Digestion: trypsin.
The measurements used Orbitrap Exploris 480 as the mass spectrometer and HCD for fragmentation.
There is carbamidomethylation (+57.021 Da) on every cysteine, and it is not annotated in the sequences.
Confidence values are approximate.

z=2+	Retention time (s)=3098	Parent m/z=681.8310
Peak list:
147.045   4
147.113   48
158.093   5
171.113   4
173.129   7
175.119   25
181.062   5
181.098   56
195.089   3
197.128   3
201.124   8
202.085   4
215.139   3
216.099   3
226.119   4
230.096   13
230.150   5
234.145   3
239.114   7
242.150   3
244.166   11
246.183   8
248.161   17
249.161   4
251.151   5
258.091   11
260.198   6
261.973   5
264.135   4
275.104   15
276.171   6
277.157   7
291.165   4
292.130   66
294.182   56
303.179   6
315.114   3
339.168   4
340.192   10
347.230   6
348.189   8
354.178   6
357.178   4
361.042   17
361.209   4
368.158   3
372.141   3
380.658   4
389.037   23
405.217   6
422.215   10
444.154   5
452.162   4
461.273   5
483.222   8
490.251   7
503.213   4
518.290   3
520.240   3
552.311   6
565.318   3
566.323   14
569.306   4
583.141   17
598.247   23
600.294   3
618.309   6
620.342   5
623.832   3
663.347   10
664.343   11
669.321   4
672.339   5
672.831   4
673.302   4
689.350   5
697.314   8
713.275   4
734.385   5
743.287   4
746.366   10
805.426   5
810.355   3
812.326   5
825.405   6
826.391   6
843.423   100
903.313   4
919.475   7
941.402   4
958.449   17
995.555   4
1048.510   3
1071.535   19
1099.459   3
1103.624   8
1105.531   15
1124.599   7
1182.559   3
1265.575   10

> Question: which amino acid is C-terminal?
Residue: lysine (K).

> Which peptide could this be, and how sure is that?
YQLDPGAQEDVK 99%

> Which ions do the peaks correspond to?
147.11 (y(1)), 246.18 (y(2)), 361.21 (y(3)), 490.25 (y(4)), 618.31 (y(5)), 689.35 (y(6)), 746.37 (y(7)), 843.42 (y(8)), 422.22 (y(8)++), 958.45 (y(9)), 1071.54 (y(10)), 600.29 (y(11)++), 292.13 (b(2)), 405.22 (b(3)), 520.24 (b(4)), 825.41 (y(8)-H2O), 826.39 (y(8)-NH3), 1182.56 (y(11)-NH3), 275.10 (b(2)-NH3), 503.21 (b(4)-NH3), 264.14 (a(2)), 672.83 (precursor-H2O++), 226.12 (int. PGA), 354.18 (int. PGAQ), 357.18 (int. QLD), 483.22 (int. PGAQE), 598.25 (int. PGAQED)